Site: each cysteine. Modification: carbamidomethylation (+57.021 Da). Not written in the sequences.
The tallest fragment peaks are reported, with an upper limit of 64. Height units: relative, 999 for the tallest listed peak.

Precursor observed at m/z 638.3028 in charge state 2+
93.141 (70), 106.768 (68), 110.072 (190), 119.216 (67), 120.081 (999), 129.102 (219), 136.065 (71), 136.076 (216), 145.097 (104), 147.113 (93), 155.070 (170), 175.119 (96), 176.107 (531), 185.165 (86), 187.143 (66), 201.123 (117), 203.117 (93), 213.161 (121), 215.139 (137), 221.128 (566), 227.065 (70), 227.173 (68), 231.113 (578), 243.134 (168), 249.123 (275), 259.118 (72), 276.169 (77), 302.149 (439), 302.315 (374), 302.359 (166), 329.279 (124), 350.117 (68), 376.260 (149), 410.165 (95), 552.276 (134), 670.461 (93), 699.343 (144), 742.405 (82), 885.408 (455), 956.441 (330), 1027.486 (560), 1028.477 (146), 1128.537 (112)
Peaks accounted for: 147.11 y1+ | 552.28 y5+ | 699.34 y6+ | 885.41 y8+ | 956.44 y9+ | 1027.49 y10+ | 1128.54 y11+ | 249.12 b2+ | 129.10 y1-H2O+ | 276.17 y2-H2O+ | 231.11 b2-H2O+ | 302.15 b3-H2O+ | 221.13 a2+ | 120.08 imm. F
Match: FTAAGEFSNGFK
P(correct): 99%
PTMs: none | Formula: C59H82N14O18 | Theoretical neutral mass: 1274.5932 Da | Backbone bonds with an ion: 7 of 11 | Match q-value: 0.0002

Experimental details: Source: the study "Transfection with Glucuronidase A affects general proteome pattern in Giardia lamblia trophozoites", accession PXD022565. Material from Giardia duodenalis assemblage B was analysed. Conditions of this sample: strain: WBC6; material: trophozoites; genotype: wild type (untransfected); medium: modified TYI-S-33. The digesting enzyme was trypsin. Peptides were fragmented with HCD and the spectra were recorded on Q Exactive HF.